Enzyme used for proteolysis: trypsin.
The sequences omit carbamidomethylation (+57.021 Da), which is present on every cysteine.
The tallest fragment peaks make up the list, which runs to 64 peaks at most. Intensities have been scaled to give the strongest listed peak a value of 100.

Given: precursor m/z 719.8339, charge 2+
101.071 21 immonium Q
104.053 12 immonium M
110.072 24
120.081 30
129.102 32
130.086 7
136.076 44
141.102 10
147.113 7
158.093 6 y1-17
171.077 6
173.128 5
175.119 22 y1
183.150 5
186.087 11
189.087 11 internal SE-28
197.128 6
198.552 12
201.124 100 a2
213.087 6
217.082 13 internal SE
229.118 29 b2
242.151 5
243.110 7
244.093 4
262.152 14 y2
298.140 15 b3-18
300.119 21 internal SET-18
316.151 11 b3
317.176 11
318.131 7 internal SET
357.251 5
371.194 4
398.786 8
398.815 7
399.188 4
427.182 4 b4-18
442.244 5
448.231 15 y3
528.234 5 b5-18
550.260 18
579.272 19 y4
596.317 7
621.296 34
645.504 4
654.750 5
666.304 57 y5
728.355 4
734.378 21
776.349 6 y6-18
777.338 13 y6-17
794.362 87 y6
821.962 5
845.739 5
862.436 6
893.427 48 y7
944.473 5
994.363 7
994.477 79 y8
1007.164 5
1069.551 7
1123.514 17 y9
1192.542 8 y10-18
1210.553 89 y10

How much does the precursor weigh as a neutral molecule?
Computed: 1437.653 Da. Method: (m/z − 1.00728) × 2.

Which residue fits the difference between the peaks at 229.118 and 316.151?
It works out to 87.033, which fits serine (S) (residue mass 87.032).

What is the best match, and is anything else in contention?
DISETVQSMWSR
P(correct): 0.99